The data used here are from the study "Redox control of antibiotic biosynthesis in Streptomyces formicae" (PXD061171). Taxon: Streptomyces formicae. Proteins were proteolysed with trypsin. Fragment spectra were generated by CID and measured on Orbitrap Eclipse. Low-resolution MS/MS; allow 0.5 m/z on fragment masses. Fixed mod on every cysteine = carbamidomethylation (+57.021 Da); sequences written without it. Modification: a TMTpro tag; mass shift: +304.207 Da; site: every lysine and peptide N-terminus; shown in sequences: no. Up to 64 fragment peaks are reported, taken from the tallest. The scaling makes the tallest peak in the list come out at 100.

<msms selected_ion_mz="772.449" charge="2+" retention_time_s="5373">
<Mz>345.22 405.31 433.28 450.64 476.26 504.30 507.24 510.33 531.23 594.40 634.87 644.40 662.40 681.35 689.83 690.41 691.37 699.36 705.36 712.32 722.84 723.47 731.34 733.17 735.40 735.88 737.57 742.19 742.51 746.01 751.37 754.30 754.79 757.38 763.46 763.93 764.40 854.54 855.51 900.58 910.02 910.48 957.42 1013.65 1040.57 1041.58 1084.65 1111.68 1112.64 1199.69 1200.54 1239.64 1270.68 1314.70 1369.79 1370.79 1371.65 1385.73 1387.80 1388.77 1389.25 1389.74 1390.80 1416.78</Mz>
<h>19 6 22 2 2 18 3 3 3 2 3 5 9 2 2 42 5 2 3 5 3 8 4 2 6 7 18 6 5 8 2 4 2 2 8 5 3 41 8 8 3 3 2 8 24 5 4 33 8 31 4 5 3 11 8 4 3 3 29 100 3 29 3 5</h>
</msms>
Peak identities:
ion	m/z
y3 +AVR	345.22
y5 +AD	531.23
y6 +L	644.40
y7 +L	757.38
y8 +P	854.54
y9 +W	1040.57
y10 +A	1111.68
b1 +Q	433.28
b2 +A	504.30
b3 +W	690.41
b5 +PL	900.58
b6 +L	1013.65
b7 +A	1084.65
b8 +D	1199.69
b9 +A	1270.68
b10 +V	1369.79
a1	405.31
a2	476.26
a3	662.40
p-H2O^2+	763.46
b3 isotope	691.37
y8 isotope	855.51
y9 isotope	1041.58
y10 isotope	1112.64
b8 isotope	1200.54
b10 isotope	1370.79
Plausible peptides: {"QAWPLLADAVR": "very strong, 99%"}
Modified residues: only the fixed ones | Molecular formula: C65[13C]7H115N17[15N]2O18 | Bond coverage: 10 of 10 | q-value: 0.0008 | Protein match: O-methyltransferase (KY5_6672c, A0A291QIR9) | Residues: 114-124 | Termini: one end was not made by the enzyme | Order taken from the database: none